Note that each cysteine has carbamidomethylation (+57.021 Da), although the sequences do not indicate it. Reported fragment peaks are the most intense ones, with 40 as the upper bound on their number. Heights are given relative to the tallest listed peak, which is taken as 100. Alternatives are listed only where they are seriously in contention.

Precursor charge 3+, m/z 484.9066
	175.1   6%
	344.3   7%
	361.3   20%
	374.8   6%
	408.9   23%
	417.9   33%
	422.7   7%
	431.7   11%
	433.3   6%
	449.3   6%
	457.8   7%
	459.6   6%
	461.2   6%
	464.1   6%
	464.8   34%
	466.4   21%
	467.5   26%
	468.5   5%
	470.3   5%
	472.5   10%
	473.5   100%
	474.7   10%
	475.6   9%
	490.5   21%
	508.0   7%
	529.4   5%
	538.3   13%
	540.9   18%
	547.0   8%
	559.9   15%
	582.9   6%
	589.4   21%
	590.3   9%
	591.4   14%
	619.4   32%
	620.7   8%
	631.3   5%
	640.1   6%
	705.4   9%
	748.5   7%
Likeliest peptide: RLYGTNEEEWR
Confidence: 99%
Lower-ranked matches: nothing close
Mods: none; Calculated mass: 1451.6793 Da; Explained intensity: 52%; Bonds covered: 6 of 10; Protein: Procathepsin L (Ctsl, P06797); Position in protein: 38-48; Measured neutral mass: 1451.698 Da; Stretches of unproven order: R1-Y3, G4-T5
Peak assignments: [(175.1, "y1"), (361.3, "y2"), (619.4, "y4"), (748.5, "y5"), (374.8, "y5^2"), (431.7, "y6^2"), (433.3, "b3"), (591.4, "b5"), (705.4, "b6"), (417.9, "b7^2"), (547.0, "b9^2"), (408.9, "b7-H2O^2"), (473.5, "b8-H2O^2 or y7-H2O^2"), (490.5, "b4 or y3")]

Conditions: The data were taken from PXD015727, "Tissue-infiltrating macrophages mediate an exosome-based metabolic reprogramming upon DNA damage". Sampled organism(s): Mus musculus. Sample conditions: run type: fraction series; material: bone marrow-derived macrophage conditioned medium; medium: serum-free medium; time: 24 hours culture; extract: SDS-PAGE gel slices, in-gel trypsin digest. Proteins were subjected to digestion with trypsin. Analysis was carried out on LTQ Orbitrap. Expect fragment mass errors of up to 0.5 m/z.